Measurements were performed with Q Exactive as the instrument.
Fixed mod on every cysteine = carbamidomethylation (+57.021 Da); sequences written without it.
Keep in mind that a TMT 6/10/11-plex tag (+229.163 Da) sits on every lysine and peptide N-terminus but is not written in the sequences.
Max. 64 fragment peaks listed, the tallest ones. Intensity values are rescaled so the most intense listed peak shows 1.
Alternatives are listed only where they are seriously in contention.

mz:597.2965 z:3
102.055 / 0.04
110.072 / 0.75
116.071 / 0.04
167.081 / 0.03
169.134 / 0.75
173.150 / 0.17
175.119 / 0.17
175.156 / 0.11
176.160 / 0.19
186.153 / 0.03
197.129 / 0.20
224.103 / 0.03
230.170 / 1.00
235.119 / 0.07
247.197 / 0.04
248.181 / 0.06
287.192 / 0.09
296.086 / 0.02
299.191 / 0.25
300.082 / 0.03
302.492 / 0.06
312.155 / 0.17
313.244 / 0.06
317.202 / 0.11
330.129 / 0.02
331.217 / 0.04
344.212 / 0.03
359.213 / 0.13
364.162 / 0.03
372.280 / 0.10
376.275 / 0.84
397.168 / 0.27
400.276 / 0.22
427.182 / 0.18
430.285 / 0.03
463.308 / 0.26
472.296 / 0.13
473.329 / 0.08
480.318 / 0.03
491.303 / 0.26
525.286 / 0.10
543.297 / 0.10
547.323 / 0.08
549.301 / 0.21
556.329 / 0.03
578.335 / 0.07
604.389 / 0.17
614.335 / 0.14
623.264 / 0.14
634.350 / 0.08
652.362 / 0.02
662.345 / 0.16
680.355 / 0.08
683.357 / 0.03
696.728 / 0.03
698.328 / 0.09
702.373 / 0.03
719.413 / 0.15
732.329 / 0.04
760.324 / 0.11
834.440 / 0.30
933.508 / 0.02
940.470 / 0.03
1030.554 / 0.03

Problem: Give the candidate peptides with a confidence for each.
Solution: S[+79.9663]PEHPVDDIDK (high, 99%)

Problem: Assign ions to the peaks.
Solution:
E immonium 102.06
H immonium 110.07
tag ion 230.17
int PVD 312.16
int VDD 330.13
int PEH 364.16
y1 376.28
b1 397.17
int PVDD 427.18
y2 491.30
b3-H3PO4 525.29
y3 604.39
b3 623.26
b4-H3PO4 662.35
y4 719.41
a4 732.33
b4 760.32
y5 834.44
y6 933.51
y7 1030.55

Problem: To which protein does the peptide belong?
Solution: Bridge-like lipid transfer protein family member 2 (BLTP2, Q14667), residues 2094 to 2104.

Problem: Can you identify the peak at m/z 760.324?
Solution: Assignment for m/z 760.324: b4, i.e. the first 4 residues (SPEH), charge 1+.

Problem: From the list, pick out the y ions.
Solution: y1, y2, y3, y4, y5, y6 and y7.

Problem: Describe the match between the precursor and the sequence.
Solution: The calculated m/z equals 597.2973; accordingly, the error equals -1.4 ppm.